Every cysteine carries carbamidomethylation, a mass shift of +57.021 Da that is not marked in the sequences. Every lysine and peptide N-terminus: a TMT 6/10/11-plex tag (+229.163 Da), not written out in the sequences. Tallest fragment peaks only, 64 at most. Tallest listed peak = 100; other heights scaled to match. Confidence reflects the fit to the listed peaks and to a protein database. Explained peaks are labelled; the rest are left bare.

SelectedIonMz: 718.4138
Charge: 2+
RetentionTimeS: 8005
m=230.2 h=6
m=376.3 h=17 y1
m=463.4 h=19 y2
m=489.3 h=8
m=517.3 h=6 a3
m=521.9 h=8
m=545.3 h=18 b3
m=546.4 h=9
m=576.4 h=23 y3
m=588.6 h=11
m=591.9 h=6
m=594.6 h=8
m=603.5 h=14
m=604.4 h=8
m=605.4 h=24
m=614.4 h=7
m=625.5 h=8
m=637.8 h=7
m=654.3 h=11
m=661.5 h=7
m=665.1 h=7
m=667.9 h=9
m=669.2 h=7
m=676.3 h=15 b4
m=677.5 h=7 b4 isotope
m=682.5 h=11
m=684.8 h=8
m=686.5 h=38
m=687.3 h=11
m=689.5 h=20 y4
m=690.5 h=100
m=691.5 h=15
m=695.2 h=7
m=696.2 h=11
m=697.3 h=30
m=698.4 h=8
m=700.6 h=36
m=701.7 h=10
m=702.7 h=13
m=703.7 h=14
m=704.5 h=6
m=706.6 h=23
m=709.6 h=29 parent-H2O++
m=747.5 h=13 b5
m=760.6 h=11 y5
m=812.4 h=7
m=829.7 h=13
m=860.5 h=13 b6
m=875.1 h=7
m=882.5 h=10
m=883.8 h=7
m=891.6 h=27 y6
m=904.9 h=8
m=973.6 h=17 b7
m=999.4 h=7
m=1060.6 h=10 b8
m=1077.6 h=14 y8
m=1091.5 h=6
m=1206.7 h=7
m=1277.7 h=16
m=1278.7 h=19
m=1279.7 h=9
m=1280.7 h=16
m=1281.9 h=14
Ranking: {"EGEMALLSK": "almost certain"}
Formula: C57[13C]8H112N12[15N]2O19S | Monoisotopic mass: 1434.8158 Da | Error: -1.9 ppm | Intensity explained: 29% | Bond coverage: 7 of 8 | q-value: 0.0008 | Source protein: Family with sequence similarity 184, member A (Fam184a, E9PW83) | Measured neutral mass: 1434.813 Da

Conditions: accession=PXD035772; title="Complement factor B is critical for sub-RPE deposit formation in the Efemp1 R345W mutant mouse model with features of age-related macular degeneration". This sample is of Mus musculus origin. Enzyme used for proteolysis: trypsin. The peptide ions were fragmented by CID; the mass spectrometer was Orbitrap Fusion Lumos. Fragments were measured at unit resolution, so match them within 0.5 m/z.